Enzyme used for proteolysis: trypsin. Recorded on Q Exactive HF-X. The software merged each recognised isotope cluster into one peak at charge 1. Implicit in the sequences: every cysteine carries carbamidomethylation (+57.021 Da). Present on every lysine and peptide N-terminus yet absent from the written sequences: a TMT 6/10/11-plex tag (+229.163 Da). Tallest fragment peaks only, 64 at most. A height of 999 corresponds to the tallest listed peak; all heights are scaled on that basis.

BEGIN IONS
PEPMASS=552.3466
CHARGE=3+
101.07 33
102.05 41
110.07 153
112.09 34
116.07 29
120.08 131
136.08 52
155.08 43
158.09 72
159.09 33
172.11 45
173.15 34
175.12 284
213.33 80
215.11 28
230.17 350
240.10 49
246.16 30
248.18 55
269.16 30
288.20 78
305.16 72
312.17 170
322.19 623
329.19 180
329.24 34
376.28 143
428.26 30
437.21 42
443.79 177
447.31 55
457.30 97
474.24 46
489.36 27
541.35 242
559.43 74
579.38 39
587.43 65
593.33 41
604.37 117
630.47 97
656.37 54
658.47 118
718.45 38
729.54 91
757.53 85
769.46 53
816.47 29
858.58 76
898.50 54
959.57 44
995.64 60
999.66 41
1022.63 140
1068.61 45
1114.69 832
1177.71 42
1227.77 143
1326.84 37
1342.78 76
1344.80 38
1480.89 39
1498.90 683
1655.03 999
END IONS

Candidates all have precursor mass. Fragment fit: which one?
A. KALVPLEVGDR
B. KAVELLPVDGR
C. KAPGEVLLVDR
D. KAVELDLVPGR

D: KAVELDLVPGR. The matched b and y ions number 5 for A, 11 for B, 5 for C and 16 for D.

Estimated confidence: 99%
Annotated peaks: imm. E at 102.05, imm. R-NH3 at 112.09, y1-NH3+ at 158.09, y1+ at 175.12, y2-NH3+ at 215.11, whole tag at 230.17, y3-NH3+ at 312.17, y3+ at 329.19, y4+ at 428.26, b4++ at 443.79, y5+ at 541.35, a1+ at 559.43, b1+ at 587.43, a2+ at 630.47, y6+ at 656.37, b2+ at 658.47, a3+ at 729.54, b3+ at 757.53, y7+ at 769.46, y8+ at 898.50, b5+ at 999.66, y10+ at 1068.61, b6+ at 1114.69, b7+ at 1227.77, b8+ at 1326.84, prec+ at 1655.03